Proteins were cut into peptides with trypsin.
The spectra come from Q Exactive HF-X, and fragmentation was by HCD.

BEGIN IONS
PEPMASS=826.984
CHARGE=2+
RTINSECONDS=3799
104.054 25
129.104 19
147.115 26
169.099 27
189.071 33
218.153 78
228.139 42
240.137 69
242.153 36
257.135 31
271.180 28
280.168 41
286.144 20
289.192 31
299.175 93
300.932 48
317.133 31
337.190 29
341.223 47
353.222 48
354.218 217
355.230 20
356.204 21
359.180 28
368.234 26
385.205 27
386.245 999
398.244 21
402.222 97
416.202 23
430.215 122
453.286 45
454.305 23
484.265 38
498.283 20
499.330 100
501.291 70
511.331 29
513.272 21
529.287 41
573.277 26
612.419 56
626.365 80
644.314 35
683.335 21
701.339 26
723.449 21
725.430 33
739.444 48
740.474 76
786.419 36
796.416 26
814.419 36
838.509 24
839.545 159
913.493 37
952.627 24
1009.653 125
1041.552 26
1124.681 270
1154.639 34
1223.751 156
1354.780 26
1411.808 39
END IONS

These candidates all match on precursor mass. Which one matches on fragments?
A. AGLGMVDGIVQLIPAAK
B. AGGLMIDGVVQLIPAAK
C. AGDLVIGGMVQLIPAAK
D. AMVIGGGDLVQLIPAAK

Answer: A (AGLGMVDGIVQLIPAAK).

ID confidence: 99%
Identified fragments:
104.054 → Imm-M
129.104 → y1-H2O
147.115 → y1
169.099 → int(PA)
189.071 → int(GM)
218.153 → y2
228.139 → int(VQ)
240.137 → int(PAA)
242.153 → b3
271.180 → y3-H2O
286.144 → int(DGI)
289.192 → y3
299.175 → b4
341.223 → int(IVQ)
353.222 → int(IPAA)
359.180 → int(GLGM)
368.234 → y4-H2O
386.245 → y4
398.244 → int(GIVQ)
402.222 → a5
430.215 → b5
454.305 → int(IVQL)
499.330 → y5
501.291 → a6
529.287 → b6
612.419 → y6
644.314 → b7
701.339 → b8
723.449 → y7-NH3
740.474 → y7
796.416 → b9-H2O
814.419 → b9
839.545 → y8
913.493 → b10
952.627 → y9
1009.653 → y10
1041.552 → b11
1124.681 → y11
1154.639 → b12
1223.751 → y12
1411.808 → y14